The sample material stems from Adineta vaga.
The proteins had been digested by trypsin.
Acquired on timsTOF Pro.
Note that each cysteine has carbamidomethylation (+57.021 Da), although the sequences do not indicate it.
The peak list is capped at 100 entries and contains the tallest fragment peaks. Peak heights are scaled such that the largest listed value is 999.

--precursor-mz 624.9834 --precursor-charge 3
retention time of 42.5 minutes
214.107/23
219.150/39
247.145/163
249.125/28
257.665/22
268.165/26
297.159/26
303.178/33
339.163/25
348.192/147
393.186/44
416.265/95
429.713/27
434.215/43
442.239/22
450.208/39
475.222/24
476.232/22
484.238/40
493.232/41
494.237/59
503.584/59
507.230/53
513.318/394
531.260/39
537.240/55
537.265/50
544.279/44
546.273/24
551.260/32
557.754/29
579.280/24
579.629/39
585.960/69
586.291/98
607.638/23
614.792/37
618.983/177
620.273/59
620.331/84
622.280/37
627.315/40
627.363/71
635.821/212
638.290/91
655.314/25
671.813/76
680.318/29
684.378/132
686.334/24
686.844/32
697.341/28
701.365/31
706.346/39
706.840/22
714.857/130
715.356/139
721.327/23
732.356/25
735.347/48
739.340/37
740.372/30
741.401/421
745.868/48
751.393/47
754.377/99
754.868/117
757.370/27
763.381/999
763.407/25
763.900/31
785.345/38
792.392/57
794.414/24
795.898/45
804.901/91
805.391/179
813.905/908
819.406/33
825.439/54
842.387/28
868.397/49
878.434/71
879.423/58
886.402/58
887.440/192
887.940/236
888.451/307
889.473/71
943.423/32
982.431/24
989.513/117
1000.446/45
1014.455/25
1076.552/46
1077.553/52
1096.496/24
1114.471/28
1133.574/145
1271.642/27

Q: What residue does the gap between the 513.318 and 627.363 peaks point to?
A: The difference is 114.045, which corresponds to asparagine (N), residue mass 114.043.

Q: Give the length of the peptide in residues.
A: 19 residues.

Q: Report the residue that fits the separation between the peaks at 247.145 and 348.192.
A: The step is 101.047; threonine (T) has residue mass 101.048 and matches it.

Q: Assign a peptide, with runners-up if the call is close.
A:
  VFTPGTHGSTFGGNPLGAR	99%

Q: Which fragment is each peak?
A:
ion	m/z
a2	219.15
b2	247.15
int(FT)	249.13
int(PLG)	268.17
y3	303.18
b3	348.19
int(PGTH)	393.19
y4	416.27
int(PGTHG)	450.21
b10-H2O++	484.24
b10++	493.23
y5	513.32
int(PGTHGS)	537.24
b12-H2O++	586.29
b13-H2O++	614.79
precursor-H2O+++	618.98
y13-NH3++	627.32
y6	627.36
y13++	635.82
b14-H2O++	671.81
y7	684.38
y14++	686.33
y15-NH3++	706.35
y15++	714.86
y15++ iso1	715.36
b7	740.37
y8	741.40
y16-H2O++	754.38
y16-NH3++	754.87
y16++	763.38
y17-H2O++	804.90
b17-H2O++	805.39
y17++	813.91
y18-H2O++	878.43
y18++	887.44
y18++ iso1	887.94
y10	989.51
y11	1076.55
y11 iso1	1077.55
y12	1133.57

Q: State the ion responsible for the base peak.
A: Peak at m/z 763.381, assigned y16++: the last 16 residues (PGTHGSTFGGNPLGAR), charge 2+.

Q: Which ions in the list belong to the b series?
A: b2, b3, b7 and b10.

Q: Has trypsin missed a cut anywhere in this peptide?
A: No missed cleavages.